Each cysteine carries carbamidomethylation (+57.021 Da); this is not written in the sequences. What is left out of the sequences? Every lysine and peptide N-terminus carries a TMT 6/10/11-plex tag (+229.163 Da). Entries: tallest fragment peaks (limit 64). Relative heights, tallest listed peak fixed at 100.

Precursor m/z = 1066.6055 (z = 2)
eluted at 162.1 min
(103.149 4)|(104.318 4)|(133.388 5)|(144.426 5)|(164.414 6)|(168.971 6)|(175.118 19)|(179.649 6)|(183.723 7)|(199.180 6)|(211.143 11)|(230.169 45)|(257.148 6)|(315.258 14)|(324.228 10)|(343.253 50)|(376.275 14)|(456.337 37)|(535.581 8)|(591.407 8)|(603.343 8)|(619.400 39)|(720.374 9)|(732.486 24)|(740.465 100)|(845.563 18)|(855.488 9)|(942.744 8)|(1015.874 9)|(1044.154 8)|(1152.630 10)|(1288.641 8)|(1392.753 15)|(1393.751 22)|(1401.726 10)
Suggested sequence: LLYLLESTDDPIIIER [0.99]
Calculated monoisotopic mass: 2131.1979 Da; Mass error: -0.7 ppm; From protein: Armadillo repeat-containing domain-containing protein (LYPLA2, A0ABI7XXY3); Location: 66-81; Measured neutral mass: 2131.196 Da; Residues whose order the peaks leave open: E6-D9, P11-E15
Marked peaks:
740.465 → y6
343.253 → b1
230.169 → whole tag
619.400 → b3
456.337 → b2
732.486 → b4
1393.751 → b10 M+1
175.118 → y1
845.563 → b5
1392.753 → b10
315.258 → a1
211.143 → internal PI
324.228 → internal PII
855.488 → y7
591.407 → a3

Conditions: The sample was sourced from Felis catus. Proteins were subjected to digestion with trypsin. Data acquired on Orbitrap Fusion Lumos.